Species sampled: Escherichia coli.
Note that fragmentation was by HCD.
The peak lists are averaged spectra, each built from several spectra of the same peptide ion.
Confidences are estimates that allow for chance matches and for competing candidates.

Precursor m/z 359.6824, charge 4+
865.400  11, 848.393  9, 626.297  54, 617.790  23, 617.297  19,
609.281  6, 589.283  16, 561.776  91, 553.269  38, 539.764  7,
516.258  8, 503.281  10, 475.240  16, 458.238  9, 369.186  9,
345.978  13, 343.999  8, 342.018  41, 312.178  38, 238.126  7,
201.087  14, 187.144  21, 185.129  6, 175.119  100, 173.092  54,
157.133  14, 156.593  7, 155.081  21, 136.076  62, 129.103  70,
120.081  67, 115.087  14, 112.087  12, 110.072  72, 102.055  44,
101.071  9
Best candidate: IAETRFENYHR (high)
Mods: none
Chemical formula: C63H94N20O19
Organism: Escherichia coli
Residues whose order the peaks leave open: I1-A2, T4-R5, F6-E7
Labelled peaks: 102.055 = immonium E | 110.072 = immonium H | 112.087 = immonium R-NH3 | 120.081 = immonium F | 136.076 = immonium Y | 156.593 = y(2)^2+ | 157.133 = a(2) | 173.092 = AE-CO internal | 175.119 = y(1) | 185.129 = b(2) | 201.087 = AE internal | 238.126 = y(3)^2+ | 312.178 = y(2) | 458.238 = AETR internal | 475.240 = y(3) | 561.776 = y(8)^2+ | 589.283 = y(4) | 617.297 = y(9)-H2O^2+ | 617.790 = y(9)-NH3^2+ | 626.297 = y(9)^2+ | 865.400 = y(6)